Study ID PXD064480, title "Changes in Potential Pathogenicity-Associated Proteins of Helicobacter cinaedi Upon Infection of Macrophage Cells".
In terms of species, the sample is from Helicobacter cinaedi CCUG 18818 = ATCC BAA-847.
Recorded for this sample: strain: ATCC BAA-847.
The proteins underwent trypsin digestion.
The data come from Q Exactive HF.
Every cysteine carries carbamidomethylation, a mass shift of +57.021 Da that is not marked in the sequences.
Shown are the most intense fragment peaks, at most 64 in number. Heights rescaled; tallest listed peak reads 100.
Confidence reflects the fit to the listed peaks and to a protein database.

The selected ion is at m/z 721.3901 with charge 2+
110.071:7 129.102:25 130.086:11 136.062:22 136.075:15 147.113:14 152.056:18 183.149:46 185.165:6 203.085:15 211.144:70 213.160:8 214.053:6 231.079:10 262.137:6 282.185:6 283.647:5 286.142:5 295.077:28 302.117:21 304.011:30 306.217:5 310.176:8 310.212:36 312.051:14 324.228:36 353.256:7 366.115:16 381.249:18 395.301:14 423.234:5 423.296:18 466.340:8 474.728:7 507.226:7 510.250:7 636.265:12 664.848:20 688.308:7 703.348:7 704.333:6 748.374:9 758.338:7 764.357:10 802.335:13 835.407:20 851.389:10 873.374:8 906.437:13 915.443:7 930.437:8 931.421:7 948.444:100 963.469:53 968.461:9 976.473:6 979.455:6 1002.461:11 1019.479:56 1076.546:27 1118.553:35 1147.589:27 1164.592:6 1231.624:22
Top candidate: LPLVAPSKENMDK
Confidence: 0.99
Error: +0.7 ppm | Bonds covered: 11 of 12 | Taxon: Helicobacter cinaedi | Neutral mass: 1440.766 Da | Order not shown by the fragments: N10-M11
Fragment ions: y1 at 147.11 | y2 at 262.14 | y4 at 507.23 | y5 at 636.27 | y6 at 764.36 | y7 at 851.39 | y8 at 948.44 | y8²⁺ at 474.73 | y9 at 1019.48 | y9²⁺ at 510.25 | y10 at 1118.55 | y11 at 1231.62 | y12²⁺ at 664.85 | b2 at 211.14 | b3 at 324.23 | b4 at 423.30 | y1-H2O at 129.10 | y1-NH3 at 130.09 | y8-H2O at 930.44 | y8-NH3 at 931.42 | y9-NH3 at 1002.46 | b3-H2O at 306.22 | a2 at 183.15 | a4 at 395.30 | LV-CO internal at 185.17 | LV internal at 213.16 | PLV internal at 310.21 | PLVA internal at 381.25
Likely also present: M(ox)M(ox)ALGASGVQMGTR, 2+, precursor 721.33. Ions: b2 at 295.08 | b3 at 366.12 | y7 at 748.37 | y8 at 835.41 | y10 at 963.47 | y11 at 1076.55 | y12 at 1147.59